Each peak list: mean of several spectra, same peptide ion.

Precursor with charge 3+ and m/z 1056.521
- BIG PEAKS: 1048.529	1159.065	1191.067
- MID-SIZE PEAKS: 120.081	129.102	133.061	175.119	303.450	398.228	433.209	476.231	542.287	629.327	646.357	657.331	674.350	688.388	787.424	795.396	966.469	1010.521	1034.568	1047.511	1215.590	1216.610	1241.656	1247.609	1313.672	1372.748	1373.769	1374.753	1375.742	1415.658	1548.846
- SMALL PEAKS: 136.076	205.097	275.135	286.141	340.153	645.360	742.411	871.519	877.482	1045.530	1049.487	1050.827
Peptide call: FGLDQLLPENVEFIHGPGC(+57.02)PVC(+57.02)VLPM(+15.99)GR
ID confidence: 90%
Cleavages seen: 8 of 27 | Protein match: Hydrogenase maturation factor HypD (hypD, P24192)
Peak identities:
- Imm-F, 120.08
- y1, 175.12
- b2, 205.10
- internal GLD, 286.14
- b4, 433.21
- y4, 476.23
- a6, 646.36
- b6-NH3, 657.33
- b6, 674.35
- y6, 688.39
- y21-CH4SO^2+, 1159.07
- y21^2+, 1191.07
- y22^2+, 1247.61
- y13, 1415.66

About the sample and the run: Source organism: Escherichia coli. Precursor fragmentation: HCD.